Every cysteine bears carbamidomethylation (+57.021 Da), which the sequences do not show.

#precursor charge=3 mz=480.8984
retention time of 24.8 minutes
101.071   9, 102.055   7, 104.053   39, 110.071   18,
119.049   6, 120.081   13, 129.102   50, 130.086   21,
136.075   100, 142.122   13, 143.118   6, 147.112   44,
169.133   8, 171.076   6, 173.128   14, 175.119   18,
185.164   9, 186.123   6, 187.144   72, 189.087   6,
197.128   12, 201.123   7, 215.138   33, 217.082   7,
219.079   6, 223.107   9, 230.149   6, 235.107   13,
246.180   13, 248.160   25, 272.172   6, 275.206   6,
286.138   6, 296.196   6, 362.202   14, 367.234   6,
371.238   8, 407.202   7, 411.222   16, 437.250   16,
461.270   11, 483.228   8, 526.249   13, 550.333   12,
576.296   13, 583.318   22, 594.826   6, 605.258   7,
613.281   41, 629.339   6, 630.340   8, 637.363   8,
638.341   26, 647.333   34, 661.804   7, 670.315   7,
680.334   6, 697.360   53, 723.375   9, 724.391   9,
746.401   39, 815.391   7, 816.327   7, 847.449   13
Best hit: TIRPDNMSDYTK
Confidence in the match: 0.99
Mass error: +1.3 ppm
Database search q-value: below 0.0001
From protein: histone deacetylase (LOC116288839, A0A6P8HG31)
Order taken from the database: P4-D5
Marked peaks: [(147.112, "y1"), (248.160, "y2"), (411.222, "y3"), (526.249, "y4"), (613.281, "y5"), (670.315, "y11(2+)"), (215.138, "b2"), (371.238, "b3"), (186.123, "b3(2+)"), (583.318, "b5"), (697.360, "b6"), (129.102, "y1-H2O"), (130.086, "y1-NH3"), (230.149, "y2-H2O"), (605.258, "y10-NH3(2+)"), (661.804, "y11-NH3(2+)"), (197.128, "b2-H2O"), (680.334, "b6-NH3"), (187.144, "a2"), (219.079, "internal MS"), (483.228, "internal RPDN"), (104.053, "immonium M"), (136.075, "immonium Y")]
Looks chimeric with: YSRPPNSSLYVR (3+), giving y1 175.119, b3 407.202, y3 437.250, y4 550.333, y5 637.363, y6 724.391

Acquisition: Source species: Actinia fragacea. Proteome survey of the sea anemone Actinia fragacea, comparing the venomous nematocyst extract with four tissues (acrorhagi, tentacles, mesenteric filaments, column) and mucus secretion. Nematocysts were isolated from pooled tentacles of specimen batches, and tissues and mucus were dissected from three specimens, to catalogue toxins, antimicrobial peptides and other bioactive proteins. Sample details: material: nematocysts; extract: SDT buffer protein extract, trypsin digest. Proteins were cut into peptides with trypsin. Recorded on Q Exactive HF.